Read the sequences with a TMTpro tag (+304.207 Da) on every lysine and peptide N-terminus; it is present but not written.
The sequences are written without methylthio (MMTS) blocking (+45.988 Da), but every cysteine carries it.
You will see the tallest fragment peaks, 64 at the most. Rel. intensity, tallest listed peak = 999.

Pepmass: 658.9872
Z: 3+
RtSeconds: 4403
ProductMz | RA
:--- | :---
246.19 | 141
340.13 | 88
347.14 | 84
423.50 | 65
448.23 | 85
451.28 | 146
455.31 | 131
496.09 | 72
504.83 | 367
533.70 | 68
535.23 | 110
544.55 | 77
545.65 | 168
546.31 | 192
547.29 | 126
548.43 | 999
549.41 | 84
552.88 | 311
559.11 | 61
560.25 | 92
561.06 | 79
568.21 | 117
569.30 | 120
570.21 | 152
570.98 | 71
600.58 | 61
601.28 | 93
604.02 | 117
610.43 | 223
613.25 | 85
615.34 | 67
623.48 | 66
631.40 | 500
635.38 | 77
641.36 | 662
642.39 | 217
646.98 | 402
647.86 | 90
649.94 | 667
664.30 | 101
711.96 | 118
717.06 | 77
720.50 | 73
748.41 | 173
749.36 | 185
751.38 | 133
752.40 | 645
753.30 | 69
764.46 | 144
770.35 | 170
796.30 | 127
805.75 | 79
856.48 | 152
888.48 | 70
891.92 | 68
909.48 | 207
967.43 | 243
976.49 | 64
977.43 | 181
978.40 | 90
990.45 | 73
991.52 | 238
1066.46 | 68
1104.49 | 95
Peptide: LCDNIVSESESTTAR [99%]
Chemical formula: C73[13C]7H136N20[15N]2O31S2 | Precursor mass error: +2.0 ppm | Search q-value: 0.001 | Protein's organism: Homo sapiens | Precursor neutral mass: 1973.940 Da | Order not fixed by the main ion series: L1-N4, A14-R15
Labelled peaks: 246.19 is y_2, 347.14 is y_3, 448.23 is y_4, 504.83 is b_6++, 533.70 is y_10++, 535.23 is y_5, 548.43 is b_7++, 604.02 is b_8-H2O++, 613.25 is b_8++, 664.30 is y_6, 711.96 is b_10-H2O++, 751.38 is y_7, 764.46 is b_11++, 796.30 is b_4, 856.48 is b_13-H2O++, 891.92 is b_14-H2O++, 909.48 is b_5, 967.43 is y_9, 990.45 is b_6-H2O, 991.52 is b_6-NH3, 1066.46 is y_10

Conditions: Species sampled: Homo sapiens. Conditions of this sample: strain: neuroblastoma cell line expressing inducible ALK-BirA*; material: cells; extract: streptavidin pull-down of biotinylated proteins. Digestion was done with trypsin. The spectra come from Orbitrap Fusion Lumos, and fragmentation was by CID. Expect fragment mass errors of up to 0.5 m/z.